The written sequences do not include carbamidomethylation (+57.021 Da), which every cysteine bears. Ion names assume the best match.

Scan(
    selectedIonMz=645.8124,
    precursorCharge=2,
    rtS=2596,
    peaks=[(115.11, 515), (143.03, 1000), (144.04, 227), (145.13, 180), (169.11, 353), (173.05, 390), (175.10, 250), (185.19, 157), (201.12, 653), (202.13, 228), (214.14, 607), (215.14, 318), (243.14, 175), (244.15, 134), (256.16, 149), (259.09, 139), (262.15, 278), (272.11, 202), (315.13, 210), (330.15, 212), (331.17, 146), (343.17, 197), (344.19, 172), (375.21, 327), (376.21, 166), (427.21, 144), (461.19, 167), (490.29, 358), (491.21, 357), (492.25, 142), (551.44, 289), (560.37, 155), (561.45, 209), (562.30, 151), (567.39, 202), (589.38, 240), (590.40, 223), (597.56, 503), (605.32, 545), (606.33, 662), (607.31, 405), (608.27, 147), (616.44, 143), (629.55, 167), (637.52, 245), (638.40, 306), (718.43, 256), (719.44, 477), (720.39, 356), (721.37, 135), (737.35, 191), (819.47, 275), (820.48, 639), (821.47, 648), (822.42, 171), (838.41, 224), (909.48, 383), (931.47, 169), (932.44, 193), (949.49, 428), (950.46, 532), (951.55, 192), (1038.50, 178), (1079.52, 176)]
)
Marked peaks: y1 175.10, y2 262.15, y3 375.21, y4 490.29, y5 605.32, y6 718.43, y7 819.47, b2 143.03, b3 214.14, b4 343.17, y8-NH3 931.47, a2 115.11, a4 315.13
Rank 1: AAAEETIDDLSR
Estimated confidence: high, 99%
Modified residues: none | Calculated monoisotopic mass: 1289.6099 Da | Precursor mass error: +0.3 ppm | Bond coverage: 10 of 11 | Neutral mass: 1289.610 Da

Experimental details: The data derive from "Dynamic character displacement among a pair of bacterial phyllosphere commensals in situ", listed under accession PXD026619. The study's record names Rhizobium sp. Leaf68 and Sphingomonas sp. Leaf257. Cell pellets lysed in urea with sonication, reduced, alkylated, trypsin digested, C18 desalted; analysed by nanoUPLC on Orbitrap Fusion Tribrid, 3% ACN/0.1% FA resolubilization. Proteins were subjected to digestion with trypsin. Fragment spectra were generated by HCD and measured on Orbitrap Fusion. Fragment m/z values are accurate only to about 0.5.